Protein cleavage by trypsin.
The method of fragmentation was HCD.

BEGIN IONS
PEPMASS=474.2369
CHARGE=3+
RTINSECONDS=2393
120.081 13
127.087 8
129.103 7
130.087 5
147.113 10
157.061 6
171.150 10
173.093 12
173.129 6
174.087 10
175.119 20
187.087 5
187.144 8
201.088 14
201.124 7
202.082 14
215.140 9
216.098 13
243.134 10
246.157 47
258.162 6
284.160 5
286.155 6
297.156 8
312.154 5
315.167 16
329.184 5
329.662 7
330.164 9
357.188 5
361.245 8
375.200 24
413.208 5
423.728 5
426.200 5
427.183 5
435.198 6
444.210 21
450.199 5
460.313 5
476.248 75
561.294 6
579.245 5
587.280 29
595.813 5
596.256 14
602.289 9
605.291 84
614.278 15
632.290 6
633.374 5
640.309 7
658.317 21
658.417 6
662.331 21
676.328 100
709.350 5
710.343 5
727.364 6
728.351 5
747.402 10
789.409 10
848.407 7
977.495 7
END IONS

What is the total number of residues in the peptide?
13 residues long.

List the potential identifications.
NSLESTLAETEAR
Confidence: 0.99

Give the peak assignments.
int. AE-28 173.093; int. SL-28 173.129; a2 174.087; y1 175.119; int. TL-28 187.144; int. AE 201.088; int. SL 201.124; b2 202.082; int. TL 215.140; int. LE 243.134; y2 246.157; b3-18 297.156; b3 315.167; y6-18^2 329.662; y3-18 357.188; y3 375.200; b4-18 426.200; b4-17 427.183; b4 444.210; y4 476.248; y5-18 587.280; y5 605.291; b6-18 614.278; b6 632.290; y6-18 658.317; y6 676.328; b7-18 727.364; b7-17 728.351; y7 789.409; y9 977.495

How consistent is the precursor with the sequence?
That is an error of +3.3 ppm, since the calculated m/z is 474.2353.

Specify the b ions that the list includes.
b2, b3, b4 and b6.

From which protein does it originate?
Keratin, type I cuticular Ha6 (KRT36, O76013), residues 331 to 343.

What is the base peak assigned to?
The ion y6 accounts for m/z 676.328: the last 6 residues (AETEAR), charge 1+.